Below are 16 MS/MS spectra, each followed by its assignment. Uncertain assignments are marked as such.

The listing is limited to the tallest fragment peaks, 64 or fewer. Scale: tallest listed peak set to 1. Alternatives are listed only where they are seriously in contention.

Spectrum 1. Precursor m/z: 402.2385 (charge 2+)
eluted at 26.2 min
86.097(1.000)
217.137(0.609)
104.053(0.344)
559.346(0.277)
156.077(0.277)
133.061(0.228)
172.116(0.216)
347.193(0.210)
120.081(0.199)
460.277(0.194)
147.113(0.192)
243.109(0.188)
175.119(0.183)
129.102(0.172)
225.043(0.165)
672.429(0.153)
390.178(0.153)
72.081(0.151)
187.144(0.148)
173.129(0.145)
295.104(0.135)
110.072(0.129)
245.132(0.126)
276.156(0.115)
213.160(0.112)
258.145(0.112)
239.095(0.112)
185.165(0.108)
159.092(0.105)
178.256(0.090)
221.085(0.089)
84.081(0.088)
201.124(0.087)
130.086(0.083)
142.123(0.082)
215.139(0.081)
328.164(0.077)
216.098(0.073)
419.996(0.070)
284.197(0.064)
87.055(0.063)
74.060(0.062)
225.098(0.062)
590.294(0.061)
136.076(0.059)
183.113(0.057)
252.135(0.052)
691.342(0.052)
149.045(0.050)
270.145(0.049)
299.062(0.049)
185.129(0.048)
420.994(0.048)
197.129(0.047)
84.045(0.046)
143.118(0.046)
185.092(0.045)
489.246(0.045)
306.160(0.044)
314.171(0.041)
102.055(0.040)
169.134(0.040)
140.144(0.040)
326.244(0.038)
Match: MLVLAEK [99%]
Peak identities: 147.113 -> y1, 276.156 -> y2, 347.193 -> y3, 460.277 -> y4, 559.346 -> y5, 672.429 -> y6, 245.132 -> b2, 129.102 -> y1-H2O, 130.086 -> y1-NH3, 258.145 -> y2-H2O, 217.137 -> a2, 185.129 -> internal LA, 185.165 -> internal LV-CO, 213.160 -> internal LV, 284.197 -> internal VLA, 314.171 -> internal LAE, 326.244 -> internal LVL, 72.081 -> imm. V, 84.045 -> imm. E-H2O, 84.081 -> imm. K-NH3, 86.097 -> imm. L/I, 102.055 -> imm. E, 104.053 -> imm. M

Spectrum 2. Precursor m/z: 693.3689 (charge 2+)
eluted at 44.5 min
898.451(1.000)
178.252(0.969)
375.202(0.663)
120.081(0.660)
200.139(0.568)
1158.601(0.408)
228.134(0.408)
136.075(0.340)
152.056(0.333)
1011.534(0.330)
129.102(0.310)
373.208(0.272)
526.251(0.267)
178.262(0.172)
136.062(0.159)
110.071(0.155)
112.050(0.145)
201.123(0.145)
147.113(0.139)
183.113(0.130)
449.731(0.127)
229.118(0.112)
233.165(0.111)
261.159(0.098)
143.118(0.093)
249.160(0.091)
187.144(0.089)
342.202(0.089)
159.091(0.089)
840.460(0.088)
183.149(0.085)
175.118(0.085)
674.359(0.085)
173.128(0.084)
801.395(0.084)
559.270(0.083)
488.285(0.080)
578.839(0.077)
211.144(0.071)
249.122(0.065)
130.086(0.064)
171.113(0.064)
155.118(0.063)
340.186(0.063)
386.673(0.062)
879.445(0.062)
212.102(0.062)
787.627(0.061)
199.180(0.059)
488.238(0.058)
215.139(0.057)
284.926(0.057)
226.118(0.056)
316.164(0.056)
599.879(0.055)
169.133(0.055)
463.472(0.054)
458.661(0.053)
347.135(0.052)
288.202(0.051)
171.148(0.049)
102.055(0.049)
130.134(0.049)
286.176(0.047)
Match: NLFLPLEADPEK [99%]
Peak identities: 147.113 -> y1, 373.208 -> y3, 488.238 -> y4, 559.270 -> y5, 801.395 -> y7, 898.451 -> y8, 449.731 -> y8^2, 1011.534 -> y9, 1158.601 -> y10, 228.134 -> b2, 375.202 -> b3, 488.285 -> b4, 129.102 -> y1-H2O, 130.086 -> y1-NH3, 200.139 -> a2, 183.149 -> internal LP-CO, 211.144 -> internal LP, 233.165 -> internal LF-CO, 261.159 -> internal LF, 340.186 -> internal PLE, 526.251 -> internal PLEAD, 102.055 -> imm. E, 120.081 -> imm. F

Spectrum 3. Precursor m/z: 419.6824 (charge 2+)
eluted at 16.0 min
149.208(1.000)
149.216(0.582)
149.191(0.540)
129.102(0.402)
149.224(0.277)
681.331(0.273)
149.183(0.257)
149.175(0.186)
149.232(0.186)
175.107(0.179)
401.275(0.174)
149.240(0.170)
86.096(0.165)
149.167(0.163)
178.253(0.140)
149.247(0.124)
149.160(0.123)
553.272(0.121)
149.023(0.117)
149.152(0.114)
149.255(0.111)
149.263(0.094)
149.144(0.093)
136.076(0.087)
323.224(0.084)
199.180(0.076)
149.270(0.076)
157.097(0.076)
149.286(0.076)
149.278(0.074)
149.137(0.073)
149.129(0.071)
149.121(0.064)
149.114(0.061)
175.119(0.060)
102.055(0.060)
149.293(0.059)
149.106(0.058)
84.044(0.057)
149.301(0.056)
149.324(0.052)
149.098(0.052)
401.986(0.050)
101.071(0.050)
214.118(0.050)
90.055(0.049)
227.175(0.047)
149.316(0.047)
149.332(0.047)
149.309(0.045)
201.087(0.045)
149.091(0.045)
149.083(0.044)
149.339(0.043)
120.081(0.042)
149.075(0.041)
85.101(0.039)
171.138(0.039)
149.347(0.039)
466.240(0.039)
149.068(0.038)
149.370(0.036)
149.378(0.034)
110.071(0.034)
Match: not identified

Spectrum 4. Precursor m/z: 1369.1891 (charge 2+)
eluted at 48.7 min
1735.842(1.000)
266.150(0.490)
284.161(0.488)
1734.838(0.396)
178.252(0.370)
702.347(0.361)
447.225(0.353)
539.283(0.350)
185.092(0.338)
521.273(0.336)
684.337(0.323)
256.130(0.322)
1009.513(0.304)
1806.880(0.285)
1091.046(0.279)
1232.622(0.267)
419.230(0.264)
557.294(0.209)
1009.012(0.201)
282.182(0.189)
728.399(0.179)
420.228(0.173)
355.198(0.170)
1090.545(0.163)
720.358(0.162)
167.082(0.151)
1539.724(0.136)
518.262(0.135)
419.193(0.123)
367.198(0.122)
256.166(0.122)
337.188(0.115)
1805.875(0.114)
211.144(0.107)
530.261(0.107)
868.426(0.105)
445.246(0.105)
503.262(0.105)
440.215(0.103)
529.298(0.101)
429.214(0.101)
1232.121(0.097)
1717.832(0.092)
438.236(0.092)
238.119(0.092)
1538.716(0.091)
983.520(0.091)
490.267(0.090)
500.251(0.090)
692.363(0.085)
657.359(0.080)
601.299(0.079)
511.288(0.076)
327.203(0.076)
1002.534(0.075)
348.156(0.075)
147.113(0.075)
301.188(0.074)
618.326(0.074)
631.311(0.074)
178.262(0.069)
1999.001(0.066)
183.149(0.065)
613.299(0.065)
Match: TTAPSVYPLAPVCGDTTGSSVTLGCLVK [60%]
Peak identities: 147.113 -> y1, 1009.513 -> y21^2, 1091.046 -> y22^2, 1232.622 -> y25^2, 557.294 -> b6, 720.358 -> b7, 445.246 -> y4-NH3, 185.092 -> b2-H2O, 256.130 -> b3-H2O, 440.215 -> b5-H2O, 539.283 -> b6-H2O, 702.347 -> b7-H2O, 983.520 -> b10-H2O, 529.298 -> a6, 692.363 -> a7, 266.150 -> internal PSV-H2O, 282.182 -> internal PLA, 284.161 -> internal PSV, 355.198 -> internal APSV, 447.225 -> internal PSVY, 657.359 -> internal PSVYPL

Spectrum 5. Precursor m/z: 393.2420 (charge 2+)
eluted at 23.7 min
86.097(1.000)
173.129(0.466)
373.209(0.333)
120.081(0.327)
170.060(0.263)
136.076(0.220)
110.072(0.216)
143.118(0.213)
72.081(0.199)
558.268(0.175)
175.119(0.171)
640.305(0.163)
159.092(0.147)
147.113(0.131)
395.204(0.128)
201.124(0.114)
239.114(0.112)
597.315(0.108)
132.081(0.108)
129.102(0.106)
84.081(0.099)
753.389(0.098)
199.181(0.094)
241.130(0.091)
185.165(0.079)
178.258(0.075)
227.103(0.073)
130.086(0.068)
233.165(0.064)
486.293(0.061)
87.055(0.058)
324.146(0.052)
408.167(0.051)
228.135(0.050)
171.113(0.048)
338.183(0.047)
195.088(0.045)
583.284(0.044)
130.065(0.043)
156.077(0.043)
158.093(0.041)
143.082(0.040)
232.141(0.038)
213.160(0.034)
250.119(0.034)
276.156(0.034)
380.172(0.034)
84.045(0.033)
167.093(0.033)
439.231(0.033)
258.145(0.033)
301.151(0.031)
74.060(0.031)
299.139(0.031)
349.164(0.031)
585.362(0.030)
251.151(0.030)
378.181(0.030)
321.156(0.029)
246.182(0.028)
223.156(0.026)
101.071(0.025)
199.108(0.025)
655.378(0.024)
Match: SLVIPEK [80%]
Peak identities: 147.113 -> y1, 276.156 -> y2, 373.209 -> y3, 486.293 -> y4, 585.362 -> y5, 201.124 -> b2, 129.102 -> y1-H2O, 130.086 -> y1-NH3, 258.145 -> y2-H2O, 173.129 -> a2, 72.081 -> imm. V, 84.045 -> imm. E-H2O, 84.081 -> imm. K-NH3, 86.097 -> imm. L/I

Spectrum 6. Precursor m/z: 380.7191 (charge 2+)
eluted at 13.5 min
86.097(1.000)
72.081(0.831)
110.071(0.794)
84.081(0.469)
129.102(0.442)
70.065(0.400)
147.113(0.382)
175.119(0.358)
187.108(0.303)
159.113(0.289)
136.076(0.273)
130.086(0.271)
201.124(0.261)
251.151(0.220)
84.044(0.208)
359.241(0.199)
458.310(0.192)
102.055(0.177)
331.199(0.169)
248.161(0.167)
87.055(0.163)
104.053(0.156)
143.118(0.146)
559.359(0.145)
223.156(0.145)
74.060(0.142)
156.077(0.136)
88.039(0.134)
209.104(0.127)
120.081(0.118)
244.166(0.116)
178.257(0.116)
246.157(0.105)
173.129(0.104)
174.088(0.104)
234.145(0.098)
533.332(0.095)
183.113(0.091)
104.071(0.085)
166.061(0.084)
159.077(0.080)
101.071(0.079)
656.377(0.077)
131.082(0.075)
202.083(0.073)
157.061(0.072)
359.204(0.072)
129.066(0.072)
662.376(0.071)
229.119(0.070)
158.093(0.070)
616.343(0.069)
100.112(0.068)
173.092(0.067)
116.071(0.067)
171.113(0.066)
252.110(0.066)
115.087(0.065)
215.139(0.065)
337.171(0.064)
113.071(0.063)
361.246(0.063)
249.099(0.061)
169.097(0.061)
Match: NSTVLAR [80%]
Peak identities: 175.119 -> y1, 246.157 -> y2, 359.241 -> y3, 458.310 -> y4, 559.359 -> y5, 202.083 -> b2, 158.093 -> y1-NH3, 87.055 -> a1, 174.088 -> a2, 72.081 -> imm. V, 74.060 -> imm. T, 86.097 -> imm. L/I

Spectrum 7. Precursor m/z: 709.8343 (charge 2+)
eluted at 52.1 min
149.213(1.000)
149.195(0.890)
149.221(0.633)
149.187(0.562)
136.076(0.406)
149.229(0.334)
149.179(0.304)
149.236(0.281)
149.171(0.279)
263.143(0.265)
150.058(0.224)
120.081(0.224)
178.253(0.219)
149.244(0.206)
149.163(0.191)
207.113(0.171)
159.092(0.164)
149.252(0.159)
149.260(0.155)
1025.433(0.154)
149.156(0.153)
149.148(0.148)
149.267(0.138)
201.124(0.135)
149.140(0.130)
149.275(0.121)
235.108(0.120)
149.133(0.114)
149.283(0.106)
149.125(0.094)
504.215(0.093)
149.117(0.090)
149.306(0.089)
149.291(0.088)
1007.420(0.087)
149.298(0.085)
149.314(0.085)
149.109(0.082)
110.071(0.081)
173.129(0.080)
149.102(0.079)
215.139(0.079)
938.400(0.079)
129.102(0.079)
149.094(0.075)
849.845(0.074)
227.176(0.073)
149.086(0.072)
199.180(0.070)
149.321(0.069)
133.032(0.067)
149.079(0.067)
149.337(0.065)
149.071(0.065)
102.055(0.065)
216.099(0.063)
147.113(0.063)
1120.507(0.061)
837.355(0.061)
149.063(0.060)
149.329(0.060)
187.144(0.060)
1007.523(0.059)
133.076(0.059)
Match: SFGGGTGSGFTSLLM [60%]
Peak identities: 150.058 -> y1, 263.143 -> y2, 235.108 -> b2, 837.355 -> b10-H2O, 938.400 -> b11-H2O, 1025.433 -> b12-H2O, 207.113 -> a2, 120.081 -> imm. F

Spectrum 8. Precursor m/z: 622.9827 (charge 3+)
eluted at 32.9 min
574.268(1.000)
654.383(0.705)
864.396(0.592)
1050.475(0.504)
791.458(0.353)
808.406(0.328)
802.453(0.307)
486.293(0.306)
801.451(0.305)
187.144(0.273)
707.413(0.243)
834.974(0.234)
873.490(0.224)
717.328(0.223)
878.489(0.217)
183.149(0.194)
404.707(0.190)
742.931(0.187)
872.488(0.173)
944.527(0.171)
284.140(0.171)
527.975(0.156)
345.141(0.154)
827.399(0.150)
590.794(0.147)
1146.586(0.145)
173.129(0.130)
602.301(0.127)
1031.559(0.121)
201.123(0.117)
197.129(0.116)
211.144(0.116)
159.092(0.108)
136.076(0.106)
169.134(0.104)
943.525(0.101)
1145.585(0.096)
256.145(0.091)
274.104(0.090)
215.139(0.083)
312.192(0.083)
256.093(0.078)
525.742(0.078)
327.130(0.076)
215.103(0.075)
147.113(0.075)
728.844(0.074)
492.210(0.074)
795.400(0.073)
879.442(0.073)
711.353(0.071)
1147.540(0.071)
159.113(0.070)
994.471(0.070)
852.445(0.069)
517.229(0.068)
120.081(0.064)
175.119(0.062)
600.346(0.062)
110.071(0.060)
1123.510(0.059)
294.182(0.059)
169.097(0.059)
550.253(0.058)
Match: PLTVYGLEDAPGGHGEVR [90%]
Peak identities: 175.119 -> y1, 711.353 -> y7, 808.406 -> y8, 404.707 -> y8^2, 879.442 -> y9, 994.471 -> y10, 1123.510 -> y11, 728.844 -> y14^2, 211.144 -> b2, 312.192 -> b3, 294.182 -> b3-H2O, 183.149 -> a2, 110.071 -> imm. H, 136.076 -> imm. Y

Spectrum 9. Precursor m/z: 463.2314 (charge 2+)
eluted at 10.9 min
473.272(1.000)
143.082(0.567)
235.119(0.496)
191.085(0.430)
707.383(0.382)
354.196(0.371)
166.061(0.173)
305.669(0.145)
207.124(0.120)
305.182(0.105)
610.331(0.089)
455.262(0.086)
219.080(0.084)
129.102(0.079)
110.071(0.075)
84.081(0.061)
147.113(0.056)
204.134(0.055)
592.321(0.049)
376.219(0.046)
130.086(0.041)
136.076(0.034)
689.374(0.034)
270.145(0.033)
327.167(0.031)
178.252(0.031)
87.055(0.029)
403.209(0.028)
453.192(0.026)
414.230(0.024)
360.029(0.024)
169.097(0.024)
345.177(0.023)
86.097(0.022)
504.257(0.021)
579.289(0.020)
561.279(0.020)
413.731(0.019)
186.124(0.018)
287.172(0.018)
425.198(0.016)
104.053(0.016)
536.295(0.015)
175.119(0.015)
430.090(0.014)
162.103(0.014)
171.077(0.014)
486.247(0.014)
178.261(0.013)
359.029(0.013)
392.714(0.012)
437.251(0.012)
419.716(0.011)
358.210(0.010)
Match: SMPHPATGK [99%]
Peak identities: 147.113 -> y1, 204.134 -> y2, 305.182 -> y3, 376.219 -> y4, 473.272 -> y5, 610.331 -> y6, 305.669 -> y6^2, 707.383 -> y7, 354.196 -> y7^2, 419.716 -> y8^2, 219.080 -> b2, 453.192 -> b4, 129.102 -> y1-H2O, 130.086 -> y1-NH3, 186.124 -> y2-H2O, 287.172 -> y3-H2O, 358.210 -> y4-H2O, 455.262 -> y5-H2O, 592.321 -> y6-H2O, 689.374 -> y7-H2O, 191.085 -> a2, 425.198 -> a4, 169.097 -> internal PA, 207.124 -> internal PH-CO, 235.119 -> internal PH, 270.145 -> internal PAT, 327.167 -> internal PATG, 403.209 -> internal PHPA, 504.257 -> internal PHPAT, 561.279 -> internal PHPATG, 84.081 -> imm. K-NH3, 104.053 -> imm. M, 110.071 -> imm. H

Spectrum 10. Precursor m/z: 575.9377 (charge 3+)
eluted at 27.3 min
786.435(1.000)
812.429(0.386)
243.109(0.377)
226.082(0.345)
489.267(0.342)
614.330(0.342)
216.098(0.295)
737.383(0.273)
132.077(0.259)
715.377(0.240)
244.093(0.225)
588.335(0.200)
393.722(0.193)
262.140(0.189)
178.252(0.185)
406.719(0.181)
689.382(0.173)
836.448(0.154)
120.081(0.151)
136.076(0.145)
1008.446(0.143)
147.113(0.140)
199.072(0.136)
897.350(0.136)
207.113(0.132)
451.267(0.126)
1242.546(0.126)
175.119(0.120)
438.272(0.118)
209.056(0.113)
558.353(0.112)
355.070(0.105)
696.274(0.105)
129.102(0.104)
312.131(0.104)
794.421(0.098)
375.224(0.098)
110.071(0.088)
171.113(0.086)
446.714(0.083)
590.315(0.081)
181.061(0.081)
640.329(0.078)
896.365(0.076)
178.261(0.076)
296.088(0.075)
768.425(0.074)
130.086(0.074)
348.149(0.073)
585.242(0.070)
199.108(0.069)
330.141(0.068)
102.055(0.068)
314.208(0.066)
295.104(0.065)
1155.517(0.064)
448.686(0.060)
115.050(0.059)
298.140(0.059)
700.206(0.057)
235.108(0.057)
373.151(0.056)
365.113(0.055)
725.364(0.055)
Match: QFDHGQSNPTYYIR [90%]
Peak identities: 175.119 -> y1, 451.267 -> y3, 614.330 -> y4, 715.377 -> y5, 812.429 -> y6, 406.719 -> y6^2, 585.242 -> b5, 794.421 -> y6-H2O, 373.151 -> b3-H2O, 696.274 -> b6-NH3, 348.149 -> b6-H2O^2, 896.365 -> b8-H2O, 897.350 -> b8-NH3, 448.686 -> b8-H2O^2, 312.131 -> internal QSN-H2O, 330.141 -> internal QSN, 110.071 -> imm. H, 120.081 -> imm. F, 136.076 -> imm. Y

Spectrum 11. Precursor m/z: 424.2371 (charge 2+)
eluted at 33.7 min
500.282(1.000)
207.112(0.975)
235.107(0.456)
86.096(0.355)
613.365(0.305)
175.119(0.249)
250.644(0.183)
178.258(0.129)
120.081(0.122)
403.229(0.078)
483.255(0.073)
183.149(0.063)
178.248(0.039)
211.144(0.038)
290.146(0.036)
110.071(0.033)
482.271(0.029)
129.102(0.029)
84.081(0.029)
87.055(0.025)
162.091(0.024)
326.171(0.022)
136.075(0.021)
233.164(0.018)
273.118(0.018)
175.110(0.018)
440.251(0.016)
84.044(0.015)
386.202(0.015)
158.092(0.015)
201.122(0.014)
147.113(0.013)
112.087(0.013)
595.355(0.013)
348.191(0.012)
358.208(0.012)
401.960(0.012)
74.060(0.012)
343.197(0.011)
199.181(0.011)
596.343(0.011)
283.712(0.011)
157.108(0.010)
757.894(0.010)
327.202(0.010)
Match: SFLPLDR [99%]
Peak identities: 175.119 -> y1, 290.146 -> y2, 403.229 -> y3, 500.282 -> y4, 250.644 -> y4^2, 613.365 -> y5, 235.107 -> b2, 348.191 -> b3, 157.108 -> y1-H2O, 158.092 -> y1-NH3, 273.118 -> y2-NH3, 386.202 -> y3-NH3, 482.271 -> y4-H2O, 483.255 -> y4-NH3, 595.355 -> y5-H2O, 596.343 -> y5-NH3, 207.112 -> a2, 183.149 -> internal LP-CO, 211.144 -> internal LP, 326.171 -> internal PLD, 86.096 -> imm. L/I, 112.087 -> imm. R-NH3, 120.081 -> imm. F

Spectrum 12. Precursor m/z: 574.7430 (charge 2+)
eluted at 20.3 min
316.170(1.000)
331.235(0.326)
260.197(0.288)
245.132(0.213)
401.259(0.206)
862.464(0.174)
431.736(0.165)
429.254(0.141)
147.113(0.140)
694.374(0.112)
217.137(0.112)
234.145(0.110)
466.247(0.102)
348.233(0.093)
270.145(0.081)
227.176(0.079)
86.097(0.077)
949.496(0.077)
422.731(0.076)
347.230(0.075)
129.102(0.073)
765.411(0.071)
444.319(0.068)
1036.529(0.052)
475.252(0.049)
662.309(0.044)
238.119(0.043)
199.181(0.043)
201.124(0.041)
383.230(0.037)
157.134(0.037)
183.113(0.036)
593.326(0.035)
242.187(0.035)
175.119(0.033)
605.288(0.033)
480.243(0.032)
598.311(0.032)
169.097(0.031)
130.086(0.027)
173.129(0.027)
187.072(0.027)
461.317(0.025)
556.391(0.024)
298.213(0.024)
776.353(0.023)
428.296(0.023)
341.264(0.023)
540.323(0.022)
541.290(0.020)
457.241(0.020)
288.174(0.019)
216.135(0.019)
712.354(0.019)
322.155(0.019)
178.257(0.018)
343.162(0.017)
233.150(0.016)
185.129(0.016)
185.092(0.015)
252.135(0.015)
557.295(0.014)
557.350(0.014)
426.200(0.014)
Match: EGGENGPWM[Oxidation]R [85%]
Peak identities: 175.119 -> y1, 322.155 -> y2, 605.288 -> y4, 662.309 -> y5, 776.353 -> y6, 187.072 -> b2, 541.290 -> y4-CH4SO, 598.311 -> y5-CH4SO, 712.354 -> y6-CH4SO

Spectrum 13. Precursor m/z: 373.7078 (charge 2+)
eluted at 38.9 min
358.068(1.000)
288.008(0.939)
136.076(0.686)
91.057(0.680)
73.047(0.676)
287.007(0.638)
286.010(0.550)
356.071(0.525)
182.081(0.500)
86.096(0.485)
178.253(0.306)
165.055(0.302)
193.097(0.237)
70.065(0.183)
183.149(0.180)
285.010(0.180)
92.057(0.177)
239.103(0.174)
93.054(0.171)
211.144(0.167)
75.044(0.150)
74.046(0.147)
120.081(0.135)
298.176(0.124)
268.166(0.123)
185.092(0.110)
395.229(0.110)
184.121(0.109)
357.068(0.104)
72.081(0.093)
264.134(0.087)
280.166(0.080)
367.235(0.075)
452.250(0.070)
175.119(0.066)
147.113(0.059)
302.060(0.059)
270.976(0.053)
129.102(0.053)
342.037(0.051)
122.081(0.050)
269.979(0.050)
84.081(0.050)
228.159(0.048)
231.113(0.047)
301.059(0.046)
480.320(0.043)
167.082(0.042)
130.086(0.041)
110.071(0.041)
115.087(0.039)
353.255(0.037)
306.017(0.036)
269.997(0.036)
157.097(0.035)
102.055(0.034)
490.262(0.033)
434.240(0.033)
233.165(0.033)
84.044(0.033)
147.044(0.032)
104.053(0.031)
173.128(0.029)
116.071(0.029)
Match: IPSPLGY [55%]
Peak identities: 182.081 -> y1, 239.103 -> y2, 211.144 -> b2, 298.176 -> b3, 395.229 -> b4, 280.166 -> b3-H2O, 183.149 -> a2, 367.235 -> a4, 268.166 -> internal PLG, 452.250 -> internal PSPLG, 70.065 -> imm. P, 86.096 -> imm. L/I, 136.076 -> imm. Y

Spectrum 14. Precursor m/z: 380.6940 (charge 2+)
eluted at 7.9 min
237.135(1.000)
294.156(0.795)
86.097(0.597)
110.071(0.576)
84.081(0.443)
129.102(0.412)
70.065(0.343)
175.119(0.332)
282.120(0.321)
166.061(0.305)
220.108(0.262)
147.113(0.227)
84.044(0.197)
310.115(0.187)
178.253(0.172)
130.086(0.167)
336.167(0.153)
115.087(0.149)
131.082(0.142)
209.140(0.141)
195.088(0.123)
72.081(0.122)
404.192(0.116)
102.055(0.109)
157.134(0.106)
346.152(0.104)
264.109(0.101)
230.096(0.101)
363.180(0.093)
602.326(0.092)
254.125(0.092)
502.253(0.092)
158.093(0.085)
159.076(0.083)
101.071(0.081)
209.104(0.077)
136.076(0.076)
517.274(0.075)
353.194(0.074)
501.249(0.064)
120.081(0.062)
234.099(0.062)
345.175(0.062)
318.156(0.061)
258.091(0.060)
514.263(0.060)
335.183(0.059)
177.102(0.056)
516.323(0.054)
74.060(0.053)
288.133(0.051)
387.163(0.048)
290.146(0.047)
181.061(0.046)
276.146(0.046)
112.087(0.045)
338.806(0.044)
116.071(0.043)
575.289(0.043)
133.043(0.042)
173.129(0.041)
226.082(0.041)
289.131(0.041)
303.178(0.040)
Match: not identified

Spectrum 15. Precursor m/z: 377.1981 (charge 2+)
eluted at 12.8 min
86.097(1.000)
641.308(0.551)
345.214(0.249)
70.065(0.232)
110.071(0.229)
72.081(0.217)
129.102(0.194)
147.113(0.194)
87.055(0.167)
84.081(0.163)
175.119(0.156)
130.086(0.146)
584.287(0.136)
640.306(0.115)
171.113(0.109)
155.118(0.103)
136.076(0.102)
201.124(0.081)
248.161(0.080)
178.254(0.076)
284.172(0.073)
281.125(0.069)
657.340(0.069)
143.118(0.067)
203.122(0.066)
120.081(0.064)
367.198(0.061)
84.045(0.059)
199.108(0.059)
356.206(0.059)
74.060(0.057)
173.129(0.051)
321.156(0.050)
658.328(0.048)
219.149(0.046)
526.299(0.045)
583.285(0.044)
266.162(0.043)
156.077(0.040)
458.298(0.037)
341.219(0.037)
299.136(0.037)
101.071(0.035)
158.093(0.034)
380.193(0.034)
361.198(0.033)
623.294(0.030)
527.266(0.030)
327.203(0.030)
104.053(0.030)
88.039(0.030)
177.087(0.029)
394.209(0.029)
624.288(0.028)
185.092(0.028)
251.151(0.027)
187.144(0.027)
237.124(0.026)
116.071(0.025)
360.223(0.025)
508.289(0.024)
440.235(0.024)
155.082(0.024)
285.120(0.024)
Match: unassigned

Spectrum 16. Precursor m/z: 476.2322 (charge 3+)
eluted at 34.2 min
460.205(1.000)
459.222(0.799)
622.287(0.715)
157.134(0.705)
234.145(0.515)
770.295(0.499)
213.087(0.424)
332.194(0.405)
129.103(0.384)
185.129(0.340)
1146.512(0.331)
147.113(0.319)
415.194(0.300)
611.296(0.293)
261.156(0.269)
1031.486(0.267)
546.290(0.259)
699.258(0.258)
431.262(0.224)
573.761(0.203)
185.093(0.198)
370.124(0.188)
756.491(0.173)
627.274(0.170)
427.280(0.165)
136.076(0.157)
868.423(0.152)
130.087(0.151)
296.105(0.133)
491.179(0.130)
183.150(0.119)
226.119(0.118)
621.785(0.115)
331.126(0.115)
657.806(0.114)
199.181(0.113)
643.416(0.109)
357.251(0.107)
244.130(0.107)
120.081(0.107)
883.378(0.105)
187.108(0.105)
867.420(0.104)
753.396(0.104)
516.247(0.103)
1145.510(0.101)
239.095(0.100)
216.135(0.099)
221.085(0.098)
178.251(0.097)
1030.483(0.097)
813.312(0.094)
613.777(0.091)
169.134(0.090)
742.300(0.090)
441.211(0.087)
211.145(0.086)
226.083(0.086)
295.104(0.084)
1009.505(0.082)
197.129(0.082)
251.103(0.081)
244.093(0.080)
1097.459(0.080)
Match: LAPDYDALDVANK plus a sodium ion in place of a proton (+21.982 Da), site not determined [90%]
Peak identities: 147.113 -> y1, 261.156 -> y2, 332.194 -> y3, 431.262 -> y4, 216.135 -> y4^2, 867.420 -> y8, 1030.483 -> y9, 1145.510 -> y10, 621.785 -> y11^2, 185.129 -> b2, 129.103 -> y1-H2O, 130.087 -> y1-NH3, 244.130 -> y2-NH3, 157.134 -> a2, 491.179 -> internal PDYD, 136.076 -> imm. Y

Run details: The sample is from Homo sapiens. Sample details: material: cell lysate affinity pull-down; extract: anti-HA pull-down. The protein sample was treated with trypsin for digestion. The instrument was Orbitrap Fusion Lumos, and the fragmentation method was HCD.